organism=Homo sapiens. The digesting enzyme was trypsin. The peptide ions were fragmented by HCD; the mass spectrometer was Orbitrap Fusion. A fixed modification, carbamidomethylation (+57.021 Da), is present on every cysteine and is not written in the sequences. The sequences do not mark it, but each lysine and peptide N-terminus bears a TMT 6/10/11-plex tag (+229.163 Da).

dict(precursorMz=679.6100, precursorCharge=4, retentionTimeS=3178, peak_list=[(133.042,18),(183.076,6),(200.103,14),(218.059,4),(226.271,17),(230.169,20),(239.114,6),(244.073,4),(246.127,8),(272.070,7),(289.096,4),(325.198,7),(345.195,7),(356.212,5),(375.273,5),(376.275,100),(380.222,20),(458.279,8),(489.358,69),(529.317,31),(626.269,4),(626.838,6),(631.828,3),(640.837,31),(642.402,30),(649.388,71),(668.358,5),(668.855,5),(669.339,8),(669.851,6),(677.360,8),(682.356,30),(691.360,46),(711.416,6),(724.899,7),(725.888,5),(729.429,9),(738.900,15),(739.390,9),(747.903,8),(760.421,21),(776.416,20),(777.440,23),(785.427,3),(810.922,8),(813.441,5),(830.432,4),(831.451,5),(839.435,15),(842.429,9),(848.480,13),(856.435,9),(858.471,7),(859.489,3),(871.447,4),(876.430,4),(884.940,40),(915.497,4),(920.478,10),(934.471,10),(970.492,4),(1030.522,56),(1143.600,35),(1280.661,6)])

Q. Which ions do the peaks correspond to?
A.
* 133.042 = imm. C(cam)
* 200.103 = AQ internal
* 218.059 = GC internal
* 230.169 = whole tag
* 239.114 = HT internal
* 289.096 = QC internal
* 325.198 = y3^2
* 345.195 = b1
* 376.275 = y1
* 458.279 = b2
* 489.358 = y2
* 529.317 = b3
* 631.828 = b10-H2O^2
* 640.837 = b10^2
* 642.402 = b4
* 649.388 = y3
* 682.356 = b11-H2O^2
* 691.360 = b11^2
* 711.416 = b5-H2O
* 729.429 = b5
* 738.900 = b12-H2O^2
* 747.903 = b12^2
* 760.421 = y4-NH3
* 776.416 = b13^2
* 777.440 = y4
* 831.451 = y5-NH3
* 848.480 = y5
* 856.435 = b14^2
* 858.471 = b6
* 884.940 = b15^2
* 915.497 = b7
* 920.478 = y15-H2O^2
* 934.471 = b16^2
* 1030.522 = b8
* 1143.600 = b9
* 1280.661 = b10

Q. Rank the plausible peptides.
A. DLALSEGDIHTLGCGVAQCLK
Conf.: 99%
Also possible: n/a

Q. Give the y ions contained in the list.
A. y1, y2, y3, y4 and y5.